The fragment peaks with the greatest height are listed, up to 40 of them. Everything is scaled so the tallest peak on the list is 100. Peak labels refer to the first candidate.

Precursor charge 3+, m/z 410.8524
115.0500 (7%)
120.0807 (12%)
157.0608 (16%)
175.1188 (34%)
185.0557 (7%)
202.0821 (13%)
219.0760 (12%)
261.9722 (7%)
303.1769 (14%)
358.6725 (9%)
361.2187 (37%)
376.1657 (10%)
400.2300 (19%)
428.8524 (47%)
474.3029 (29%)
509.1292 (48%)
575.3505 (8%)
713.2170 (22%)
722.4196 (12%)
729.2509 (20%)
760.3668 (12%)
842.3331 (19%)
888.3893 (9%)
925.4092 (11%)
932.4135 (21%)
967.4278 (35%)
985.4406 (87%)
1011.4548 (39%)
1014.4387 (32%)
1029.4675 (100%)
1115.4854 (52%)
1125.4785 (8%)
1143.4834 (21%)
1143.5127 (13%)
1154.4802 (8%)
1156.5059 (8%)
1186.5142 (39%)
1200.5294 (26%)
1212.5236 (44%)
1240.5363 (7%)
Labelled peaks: 175.1188 y1 +R, 361.2187 y3 +SV, 474.3029 y4 +L, 575.3505 y5 +T, 722.4196 y6 +F, 932.4135 y8 +GD(ca), 1029.4675 y9 +P, 1143.5127 y10 +N, 202.0821 b2 +SN, 509.1292 b5 +PGD(ca), 1011.4548 y9-H2O, 185.0557 b2-NH3, 120.0807 Imm-F
Best hit: SNPGDFTLSVR, carrying a calcium ion in place of two protons (+37.947 Da) at an undetermined site
Reliability: highly likely
Source protein: Tyrosine-protein phosphatase non-receptor type 11 (PTPN11, Q06124); Position in protein: 36-46; Precursor neutral mass: 1229.535 Da

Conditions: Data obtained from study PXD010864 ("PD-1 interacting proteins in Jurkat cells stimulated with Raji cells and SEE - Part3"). Source species: Homo sapiens. The sample: strain: Jurkat T cells with Raji B cells; material: cell lysate; extract: Strep-Tactin affinity purification of PD-1 complexes. Enzyme used for proteolysis: trypsin. Tandem mass spectra were obtained on Orbitrap Fusion Lumos. Charge deconvolution was applied to those fragments whose charge was readable.